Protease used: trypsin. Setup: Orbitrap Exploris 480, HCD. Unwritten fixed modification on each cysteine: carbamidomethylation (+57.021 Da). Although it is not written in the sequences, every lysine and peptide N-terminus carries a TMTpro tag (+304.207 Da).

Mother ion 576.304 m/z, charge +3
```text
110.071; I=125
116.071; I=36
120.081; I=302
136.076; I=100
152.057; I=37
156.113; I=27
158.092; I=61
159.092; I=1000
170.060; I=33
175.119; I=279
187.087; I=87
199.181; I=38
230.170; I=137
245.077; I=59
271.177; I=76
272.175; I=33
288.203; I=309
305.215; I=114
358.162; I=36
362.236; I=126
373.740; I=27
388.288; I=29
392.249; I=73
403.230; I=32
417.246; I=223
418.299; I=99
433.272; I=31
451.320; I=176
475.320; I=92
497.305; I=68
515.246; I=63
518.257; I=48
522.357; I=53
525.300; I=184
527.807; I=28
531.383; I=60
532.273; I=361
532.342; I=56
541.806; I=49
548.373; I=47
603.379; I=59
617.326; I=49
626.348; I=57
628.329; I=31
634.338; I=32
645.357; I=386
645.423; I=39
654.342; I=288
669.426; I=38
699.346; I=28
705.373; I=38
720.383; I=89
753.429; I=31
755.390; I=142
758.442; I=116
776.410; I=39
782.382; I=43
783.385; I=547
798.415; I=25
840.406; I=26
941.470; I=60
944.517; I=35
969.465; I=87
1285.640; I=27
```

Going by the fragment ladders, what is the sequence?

Precursor: m/z 576.304; charge: 3+; neutral mass: 1725.890 Da.

y-ion ladder, read starting at the C-terminus, from H2O plus a proton (19.018):
y1 175.119: +156.101 = R
y2 288.203: +113.084 = L/I
y3 417.246: +129.043 = E
y4 532.273: +115.027 = a mass that would fit D
y5 645.357: +113.084 = L/I
y6 758.442: +113.085 = L/I
y7 944.517: +186.075 = W
From: last y ion; to: whole peptide (MH+); difference: 782.38 = a gap, not read here

b ladder from the N-terminus, baseline proton = 1.007:
b1 362.236: +361.229 = G with the terminal +304.21
b2 525.300: +163.064 = Y
b3 654.342: +129.042 = E
b4 783.385: +129.043 = E
b5 969.465: +186.080 = W

Partial sequence: GYEEWLL{115.027}ELR. Leu and Ile weigh the same, so both are written L.

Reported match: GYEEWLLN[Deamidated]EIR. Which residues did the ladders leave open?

- N[Deamidated]: calculated 115.027, observed 115.027
Whole peptide: calculated 1725.890 Da, measured 1725.890.

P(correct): 99%
Peak assignments: 136.076 (immonium Y); 158.092 (y1-NH3); 159.092 (immonium W); 175.119 (y1); 245.077 (internal N[Deamidated]E); 271.177 (y2-NH3); 288.203 (y2); 305.215 (whole tag); 358.162 (internal LN[Deamidated]E); 362.236 (b1); 417.246 (y3); 497.305 (a2); 515.246 (y4-NH3); 525.300 (b2); 532.273 (y4); 626.348 (a3); 628.329 (y5-NH3); 645.357 (y5); 654.342 (b3); 755.390 (a4); 758.442 (y6); 783.385 (b4); 941.470 (a5); 944.517 (y7); 969.465 (b5)